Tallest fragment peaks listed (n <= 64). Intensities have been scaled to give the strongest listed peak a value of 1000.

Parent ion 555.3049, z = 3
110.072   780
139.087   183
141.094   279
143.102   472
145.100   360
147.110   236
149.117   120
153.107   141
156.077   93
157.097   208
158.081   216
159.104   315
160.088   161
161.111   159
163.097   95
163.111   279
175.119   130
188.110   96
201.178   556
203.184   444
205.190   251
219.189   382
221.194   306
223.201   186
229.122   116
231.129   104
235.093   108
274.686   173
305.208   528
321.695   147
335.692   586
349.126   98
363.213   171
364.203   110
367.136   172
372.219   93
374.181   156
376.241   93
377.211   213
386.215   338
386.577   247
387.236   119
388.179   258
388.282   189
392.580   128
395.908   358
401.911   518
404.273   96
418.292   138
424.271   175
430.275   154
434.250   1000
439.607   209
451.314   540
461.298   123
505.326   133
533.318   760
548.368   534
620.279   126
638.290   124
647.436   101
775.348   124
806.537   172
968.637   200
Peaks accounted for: 110.072 -> immonium H; 274.686 -> y2^2; 349.126 -> b3-H2O; 367.136 -> b3; 388.179 -> b7^2; 451.314 -> y1; 548.368 -> y2; 620.279 -> b6-H2O; 638.290 -> b6; 647.436 -> y3; 775.348 -> b7
Proposed peptides:
  NDHISAHLEVPK[iTRAQ8plex] - near certain, 99%
Modifications: an iTRAQ 8-plex tag on K12
Molecular formula: C66[13C]7H118N21[15N]O22
Precursor error: -4.1 ppm
Intensity explained: 19%
Bonds covered: 6 of 11
Observed mass: 1662.893 Da
Order not fixed by the main ion series: N1-H3, I4-A6, L8-E9

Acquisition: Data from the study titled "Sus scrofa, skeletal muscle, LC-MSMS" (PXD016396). Organism of origin: Sus scrofa domesticus. Muscle lysed in SDS/urea buffer with PMSF, reduced with TCEP, alkylated with iodoacetamide, trypsin digested, iTRAQ 8-plex labelled, pooled and fractionated; nano-LC-MS/MS on an Orbitrap instrument. Sample conditions: run type: fraction series; strain: Duroc x Landrace x Large White crossbred; material: longissimus dorsi skeletal muscle; multiplexed diets: control (1.31% lysine), lysine deficiency (0.83% lysine), lysine rescue, pooled reference; fraction: 10. The digestion used trypsin. The instrument in this experiment was Orbitrap Fusion; ions were fragmented by HCD.